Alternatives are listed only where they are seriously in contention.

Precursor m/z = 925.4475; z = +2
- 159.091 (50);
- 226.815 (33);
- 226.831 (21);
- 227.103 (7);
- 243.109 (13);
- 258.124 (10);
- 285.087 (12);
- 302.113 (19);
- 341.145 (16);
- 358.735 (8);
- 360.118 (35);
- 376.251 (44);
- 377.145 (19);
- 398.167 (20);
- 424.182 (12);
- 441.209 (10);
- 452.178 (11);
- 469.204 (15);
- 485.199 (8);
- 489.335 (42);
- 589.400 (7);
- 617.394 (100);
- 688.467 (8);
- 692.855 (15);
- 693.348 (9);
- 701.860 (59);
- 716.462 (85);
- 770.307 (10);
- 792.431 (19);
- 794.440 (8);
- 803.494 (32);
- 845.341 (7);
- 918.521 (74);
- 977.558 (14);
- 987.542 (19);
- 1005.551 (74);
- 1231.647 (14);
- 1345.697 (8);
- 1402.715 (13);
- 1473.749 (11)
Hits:
- [TMTpro]-ALQVSDSPENGAWDG [very high]
Mods: a TMTpro tag on the N-terminus; Elemental formula: C73[13C]7H121N19[15N]2O29; Calculated mass: 1848.8815 Da; Explained intensity: 73%; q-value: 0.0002; Protein match: Transglycosylase SLT domain-containing protein (Bd1220, Q6MNM6); Taxon: Bdellovibrio bacteriovorus; Stretches of unproven order: P8-E9, W13-G15
Fragment annotation: 159.091 -> Imm-W, 227.103 -> PE internal, 243.109 -> NGA internal, 258.124 -> AW internal, 302.113 -> WD internal, 341.145 -> PEN internal, 376.251 -> b1, 377.145 -> y3, 398.167 -> PENG internal, 469.204 -> PENGA internal, 489.335 -> b2, 589.400 -> a3, 617.394 -> b3, 688.467 -> a4, 716.462 -> b4, 803.494 -> b5, 845.341 -> y8, 918.521 -> b6, 977.558 -> a7, 987.542 -> b7-H2O, 1005.551 -> b7, 1231.647 -> b9, 1345.697 -> b10, 1402.715 -> b11, 1473.749 -> b12

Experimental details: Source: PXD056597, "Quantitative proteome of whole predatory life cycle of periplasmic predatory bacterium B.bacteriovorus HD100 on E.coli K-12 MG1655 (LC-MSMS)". The origin of the sample is Bdellovibrio bacteriovorus HD100. Sample details: strain: HD100 and K-12 MG1655; material: cell pellet; genotype: wild type; medium: Ca/HEPES buffer. The protease used was trypsin. Instrument | Orbitrap Fusion Lumos.